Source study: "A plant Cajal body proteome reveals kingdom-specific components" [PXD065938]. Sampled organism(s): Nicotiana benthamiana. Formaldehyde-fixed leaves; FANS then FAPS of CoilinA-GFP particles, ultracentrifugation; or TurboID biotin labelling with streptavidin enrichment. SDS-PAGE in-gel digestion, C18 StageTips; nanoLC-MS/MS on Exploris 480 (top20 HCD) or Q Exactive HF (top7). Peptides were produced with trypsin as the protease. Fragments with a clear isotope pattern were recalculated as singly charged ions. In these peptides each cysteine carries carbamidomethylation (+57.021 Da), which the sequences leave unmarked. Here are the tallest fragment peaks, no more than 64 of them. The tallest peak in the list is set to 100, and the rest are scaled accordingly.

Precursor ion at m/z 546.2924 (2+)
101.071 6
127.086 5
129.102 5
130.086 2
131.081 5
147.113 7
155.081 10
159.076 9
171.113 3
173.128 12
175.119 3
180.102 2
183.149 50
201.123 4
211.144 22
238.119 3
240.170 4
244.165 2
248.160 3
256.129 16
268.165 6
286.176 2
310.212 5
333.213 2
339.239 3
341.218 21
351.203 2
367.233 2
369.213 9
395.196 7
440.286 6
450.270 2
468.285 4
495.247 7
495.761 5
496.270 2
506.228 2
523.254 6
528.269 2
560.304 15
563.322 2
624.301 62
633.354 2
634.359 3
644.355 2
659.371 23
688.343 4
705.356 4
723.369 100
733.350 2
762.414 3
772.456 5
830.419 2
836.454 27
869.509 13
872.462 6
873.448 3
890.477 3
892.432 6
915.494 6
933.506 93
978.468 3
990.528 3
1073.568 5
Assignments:
147.113 → y1
248.160 → y2
395.196 → y3
523.254 → y4
624.301 → y5
723.369 → y6
836.454 → y7
933.506 → y8
990.528 → y9
159.076 → b2
256.129 → b3
369.213 → b4
468.285 → b5
129.102 → y1-18
130.086 → y1-17
506.228 → y4-17
560.304 → y5-64
659.371 → y6-64
705.356 → y6-18
772.456 → y7-64
869.509 → y8-64
915.494 → y8-18
238.119 → b3-18
351.203 → b4-18
450.270 → b5-18
131.081 → a2
341.218 → a4
440.286 → a5
127.086 → GP-28 internal
155.081 → GP internal
173.128 → VT-28 internal
183.149 → PI-28 internal
201.123 → VT internal
211.144 → PI internal
268.165 → GPI internal
310.212 → PIV internal
367.233 → GPIV internal
101.071 → Q immonium
Plausible peptides:
- TGPIVTQM[+15.9949]TK | confident, 99%
Molecular formula: C46H82N12O16S
Calculated monoisotopic mass: 1090.5692 Da
Bond coverage: 9 of 9
Measured neutral mass: 1090.570 Da